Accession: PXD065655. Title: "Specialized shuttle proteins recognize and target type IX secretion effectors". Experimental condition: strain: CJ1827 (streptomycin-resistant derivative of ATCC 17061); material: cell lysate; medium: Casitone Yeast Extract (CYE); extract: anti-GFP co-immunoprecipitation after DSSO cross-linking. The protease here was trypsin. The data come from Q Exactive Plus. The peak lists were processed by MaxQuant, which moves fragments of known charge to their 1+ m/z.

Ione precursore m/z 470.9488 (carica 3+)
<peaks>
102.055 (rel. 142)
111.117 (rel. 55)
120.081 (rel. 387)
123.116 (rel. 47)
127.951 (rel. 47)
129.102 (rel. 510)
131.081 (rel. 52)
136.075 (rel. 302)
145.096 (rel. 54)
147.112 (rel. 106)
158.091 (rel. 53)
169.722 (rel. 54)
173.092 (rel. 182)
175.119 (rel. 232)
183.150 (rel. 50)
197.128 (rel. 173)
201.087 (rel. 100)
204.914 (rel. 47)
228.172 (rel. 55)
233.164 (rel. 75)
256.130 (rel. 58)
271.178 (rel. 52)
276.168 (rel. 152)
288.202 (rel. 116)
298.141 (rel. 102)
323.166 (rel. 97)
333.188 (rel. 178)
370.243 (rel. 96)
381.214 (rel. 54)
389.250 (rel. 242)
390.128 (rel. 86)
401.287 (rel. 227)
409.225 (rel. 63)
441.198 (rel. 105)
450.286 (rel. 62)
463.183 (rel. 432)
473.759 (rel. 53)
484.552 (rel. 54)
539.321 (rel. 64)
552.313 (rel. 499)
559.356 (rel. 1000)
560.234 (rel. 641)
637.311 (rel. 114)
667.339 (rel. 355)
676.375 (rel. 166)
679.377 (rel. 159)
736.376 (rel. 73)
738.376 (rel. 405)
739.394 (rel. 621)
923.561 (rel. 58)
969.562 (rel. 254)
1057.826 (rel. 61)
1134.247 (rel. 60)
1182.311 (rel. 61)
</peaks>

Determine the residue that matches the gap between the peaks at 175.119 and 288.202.
The step is 113.083; leucine or isoleucine (L/I) has residue mass 113.084 and matches it.

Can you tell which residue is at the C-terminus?
Arginine, written R.

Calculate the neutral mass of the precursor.
It comes to 1409.825 Da, via (m/z − 1.00728) × 3.

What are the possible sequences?
AEIKPAEISAILR
Estimated confidence: firm, 99%
Runners-up: none close

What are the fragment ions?
y1	175.119
y2	288.202
y3	401.287
y5	559.356
y9	969.562
b2	201.087
b5	539.321
b7	739.394
y1-NH3	158.091
y2-NH3	271.178
a2	173.092
PAE internal	298.141
imm. E	102.055

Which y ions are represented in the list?
y1, y2, y3, y5 and y9.

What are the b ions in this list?
b2, b5 and b7.

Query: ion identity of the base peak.
Peak m/z 559.356 -> y5: the last 5 residues (SAILR), charge 1+.